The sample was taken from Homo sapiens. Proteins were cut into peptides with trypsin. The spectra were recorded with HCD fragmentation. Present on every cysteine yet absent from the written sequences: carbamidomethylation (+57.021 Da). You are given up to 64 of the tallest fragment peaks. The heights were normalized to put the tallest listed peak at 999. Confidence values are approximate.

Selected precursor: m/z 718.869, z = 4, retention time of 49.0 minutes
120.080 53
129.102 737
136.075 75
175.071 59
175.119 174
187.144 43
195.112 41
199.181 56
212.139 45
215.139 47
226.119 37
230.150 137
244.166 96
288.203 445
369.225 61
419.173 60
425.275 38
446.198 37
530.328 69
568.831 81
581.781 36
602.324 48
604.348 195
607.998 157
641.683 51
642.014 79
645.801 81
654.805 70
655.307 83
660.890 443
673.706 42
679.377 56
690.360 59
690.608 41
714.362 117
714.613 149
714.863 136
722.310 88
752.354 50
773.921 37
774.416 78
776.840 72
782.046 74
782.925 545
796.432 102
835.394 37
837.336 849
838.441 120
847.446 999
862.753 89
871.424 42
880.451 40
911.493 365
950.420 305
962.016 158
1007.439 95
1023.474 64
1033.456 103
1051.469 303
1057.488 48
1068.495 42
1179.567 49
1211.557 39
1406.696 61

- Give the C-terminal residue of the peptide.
  That is arginine (R).

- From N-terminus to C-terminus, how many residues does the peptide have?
  Residue count: 24.

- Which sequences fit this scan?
  1) DSSREFDLTKEEDLAALRHEIELR (confidence 0.99)

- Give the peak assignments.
  175.12 [y1] | 288.20 [y2] | 530.33 [y4] | 796.43 [y6] | 568.83 [y9++] | 604.35 [y10++] | 660.89 [y11++] | 782.93 [y13++] | 847.45 [y14++] | 911.49 [y15++] | 608.00 [y15+++] | 962.02 [y16++] | 641.68 [y16+++] | 679.38 [y17+++] | 446.20 [b4] | 722.31 [b6] | 837.34 [b7] | 419.17 [b7++] | 950.42 [b8] | 1051.47 [b9] | 1179.57 [b10] | 654.81 [b11++] | 776.84 [b13++] | 773.92 [y13-H2O++] | 774.42 [y13-NH3++] | 838.44 [y14-H2O++] | 1033.46 [b9-H2O] | 645.80 [b11-H2O++] | 175.07 [a2] | 1023.47 [a9] | 714.36 [precursor-H2O++++] | 714.61 [precursor-NH3++++] | 187.14 [LT-CO internal] | 212.14 [TK-H2O internal] | 215.14 [LT internal] | 230.15 [TK internal] | 120.08 [immonium F] | 642.01 [y16+++ iso1] | 655.31 [b11++ iso1] | 714.86 [precursor-NH3++++ iso1]

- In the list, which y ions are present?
  y1, y2, y4, y6, y9, y10, y11, y13, y14, y15, y16 and y17.

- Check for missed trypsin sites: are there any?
  The number of missed sites is 3: after R4, K10 and R18.